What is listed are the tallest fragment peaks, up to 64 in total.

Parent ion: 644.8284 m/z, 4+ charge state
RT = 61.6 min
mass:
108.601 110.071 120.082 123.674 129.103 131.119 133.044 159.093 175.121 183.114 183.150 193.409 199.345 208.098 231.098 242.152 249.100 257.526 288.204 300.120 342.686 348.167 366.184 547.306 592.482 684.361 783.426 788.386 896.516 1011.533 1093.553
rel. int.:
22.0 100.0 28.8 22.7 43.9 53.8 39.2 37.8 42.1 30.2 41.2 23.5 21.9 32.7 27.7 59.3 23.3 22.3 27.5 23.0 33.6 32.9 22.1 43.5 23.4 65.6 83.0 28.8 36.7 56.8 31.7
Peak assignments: y1 175.121, y2 288.204, y4 547.306, y5 684.361, y5++ 342.686, y6 783.426, y7 896.516, y8 1011.533, b2 242.152, TE internal 231.098, H immonium 110.071, C(cam) immonium 133.044
Possible sequences: {"LQVEHPITEC(cam)TTGVDIVHQMLR": "strong"}
Modified residues: carbamidomethylation on C10
Calculated mass: 2575.2887 Da
Precursor error: -1.6 ppm
Intensity explained: 52%
Residues the ladder does not order: L1-Q2, V3-V14, Q19-M20

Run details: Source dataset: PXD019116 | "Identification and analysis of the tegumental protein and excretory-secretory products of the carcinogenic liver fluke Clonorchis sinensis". Organisms in this study: Rattus norvegicus and Clonorchis sinensis. Recorded for this sample: time: adult stage. Digested with trypsin. Instrument used: LTQ Orbitrap Elite.